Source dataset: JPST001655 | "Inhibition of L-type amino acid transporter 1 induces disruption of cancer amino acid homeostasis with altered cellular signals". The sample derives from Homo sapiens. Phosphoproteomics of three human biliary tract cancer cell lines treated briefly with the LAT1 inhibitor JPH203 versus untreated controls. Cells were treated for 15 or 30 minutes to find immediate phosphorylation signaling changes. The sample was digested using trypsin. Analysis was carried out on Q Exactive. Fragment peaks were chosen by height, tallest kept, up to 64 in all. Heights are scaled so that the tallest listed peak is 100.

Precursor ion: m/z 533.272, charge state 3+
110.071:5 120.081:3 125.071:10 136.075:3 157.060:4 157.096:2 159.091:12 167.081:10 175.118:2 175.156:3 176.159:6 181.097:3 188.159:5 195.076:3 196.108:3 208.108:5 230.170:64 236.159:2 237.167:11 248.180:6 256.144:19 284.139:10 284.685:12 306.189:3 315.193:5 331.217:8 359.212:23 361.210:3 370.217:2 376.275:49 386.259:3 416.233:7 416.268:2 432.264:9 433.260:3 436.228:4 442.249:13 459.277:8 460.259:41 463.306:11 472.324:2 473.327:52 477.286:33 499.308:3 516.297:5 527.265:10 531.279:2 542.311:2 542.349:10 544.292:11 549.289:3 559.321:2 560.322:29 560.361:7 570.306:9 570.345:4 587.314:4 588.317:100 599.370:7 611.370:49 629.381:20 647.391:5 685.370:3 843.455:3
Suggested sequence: (tmt)-ETQPWS(ph)SPK(tmt) [0.75] / (tmt)-ETQPWSS(ph)PK(tmt) [0.25]
Neutral mass: 1596.794 Da
Fragment ions (top candidate): 376.275 = y1 | 473.327 = y2 | 237.167 = y2^2 | 560.361 = y3 | 359.212 = b1 | 460.259 = b2 | 588.317 = b3 | 685.370 = b4 | 542.349 = y3-H2O | 629.381 = y4-H3PO4 | 315.193 = y4-H3PO4^2 | 442.249 = b2-H2O | 570.306 = b3-H2O | 331.217 = a1 | 432.264 = a2 | 560.322 = a3 | 527.265 = p-H2O^3 | 256.144 = int. PW-CO | 284.139 = int. PW | 159.091 = immonium W | 230.170 = cleaved tag